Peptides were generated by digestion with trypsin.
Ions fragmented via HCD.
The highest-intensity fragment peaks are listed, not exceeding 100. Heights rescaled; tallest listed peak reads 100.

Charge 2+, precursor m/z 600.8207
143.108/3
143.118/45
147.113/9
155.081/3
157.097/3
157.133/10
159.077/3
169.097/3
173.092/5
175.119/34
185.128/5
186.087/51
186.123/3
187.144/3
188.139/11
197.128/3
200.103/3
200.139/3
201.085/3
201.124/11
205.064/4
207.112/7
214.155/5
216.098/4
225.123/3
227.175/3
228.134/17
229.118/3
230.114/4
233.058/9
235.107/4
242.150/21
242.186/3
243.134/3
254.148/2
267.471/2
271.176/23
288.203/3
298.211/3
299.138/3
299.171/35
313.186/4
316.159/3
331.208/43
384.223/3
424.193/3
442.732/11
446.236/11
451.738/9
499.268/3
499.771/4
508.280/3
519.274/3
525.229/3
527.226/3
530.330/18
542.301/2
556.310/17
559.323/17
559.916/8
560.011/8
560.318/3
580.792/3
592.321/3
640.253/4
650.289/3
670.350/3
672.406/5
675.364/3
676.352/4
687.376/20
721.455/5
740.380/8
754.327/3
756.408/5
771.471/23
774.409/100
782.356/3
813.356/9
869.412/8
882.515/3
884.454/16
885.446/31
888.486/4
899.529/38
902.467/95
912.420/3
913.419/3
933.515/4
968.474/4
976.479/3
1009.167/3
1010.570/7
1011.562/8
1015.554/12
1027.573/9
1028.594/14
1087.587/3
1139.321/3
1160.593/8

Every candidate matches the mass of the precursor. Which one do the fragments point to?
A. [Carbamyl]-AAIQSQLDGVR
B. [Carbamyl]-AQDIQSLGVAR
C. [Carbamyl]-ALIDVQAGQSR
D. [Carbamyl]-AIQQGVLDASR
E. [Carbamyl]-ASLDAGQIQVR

A = [Carbamyl]-AAIQSQLDGVR.

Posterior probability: 0.99
Annotation: 157.097 = int(GV), 157.133 = int(AI-CO), 175.119 = y1, 185.128 = int(AI), 186.087 = b2, 201.124 = int(LD-CO), 214.155 = int(IQ-CO), 216.098 = int(QS), 229.118 = int(LD), 242.150 = int(IQ), 271.176 = a3, 299.171 = b3, 313.186 = int(AIQ), 331.208 = y3, 442.732 = y8-H2O^2, 446.236 = y4, 451.738 = y8^2, 499.771 = y9-NH3^2, 508.280 = y9^2, 559.323 = y5, 670.350 = y6-NH3, 687.376 = y6, 774.409 = y7, 884.454 = y8-H2O, 885.446 = y8-NH3, 902.467 = y8, 1015.554 = y9